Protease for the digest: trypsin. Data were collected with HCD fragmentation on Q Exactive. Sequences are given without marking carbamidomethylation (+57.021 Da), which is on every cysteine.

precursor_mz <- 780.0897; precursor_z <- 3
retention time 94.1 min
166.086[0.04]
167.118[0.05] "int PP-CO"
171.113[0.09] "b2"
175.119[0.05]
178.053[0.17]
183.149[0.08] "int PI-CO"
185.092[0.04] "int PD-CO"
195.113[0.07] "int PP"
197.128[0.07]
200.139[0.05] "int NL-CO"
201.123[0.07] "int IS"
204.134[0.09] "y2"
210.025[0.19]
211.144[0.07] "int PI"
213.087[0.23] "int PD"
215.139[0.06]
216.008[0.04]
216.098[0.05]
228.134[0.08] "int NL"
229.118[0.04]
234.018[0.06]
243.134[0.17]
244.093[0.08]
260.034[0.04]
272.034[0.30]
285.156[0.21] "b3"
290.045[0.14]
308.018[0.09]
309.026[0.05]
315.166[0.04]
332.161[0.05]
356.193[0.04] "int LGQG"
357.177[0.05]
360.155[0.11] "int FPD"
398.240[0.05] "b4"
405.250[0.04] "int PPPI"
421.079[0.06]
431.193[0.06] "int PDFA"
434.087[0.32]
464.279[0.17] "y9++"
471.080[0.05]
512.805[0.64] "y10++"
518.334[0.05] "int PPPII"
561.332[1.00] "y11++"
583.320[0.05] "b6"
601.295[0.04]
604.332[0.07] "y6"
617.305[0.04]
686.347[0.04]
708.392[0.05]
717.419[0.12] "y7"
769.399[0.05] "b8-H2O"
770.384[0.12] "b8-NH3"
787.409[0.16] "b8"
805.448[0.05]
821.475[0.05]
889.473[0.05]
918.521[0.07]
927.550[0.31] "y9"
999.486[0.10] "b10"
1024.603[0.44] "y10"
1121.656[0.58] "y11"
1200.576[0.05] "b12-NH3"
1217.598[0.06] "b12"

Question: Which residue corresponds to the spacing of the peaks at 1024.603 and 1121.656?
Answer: Subtraction gives 97.053, which matches the residue mass of proline (P) (97.053).

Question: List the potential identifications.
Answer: AVNLGQGFPDFAPPPIISEALGK
ID confidence: confident, 99%

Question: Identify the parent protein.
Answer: kynurenine--oxoglutarate transaminase (PLOB_00017077, A0ABN8R8C9), residues 77 to 99.

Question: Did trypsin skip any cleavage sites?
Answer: Zero missed sites.

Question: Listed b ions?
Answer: b2, b3, b4, b6, b8, b10 and b12.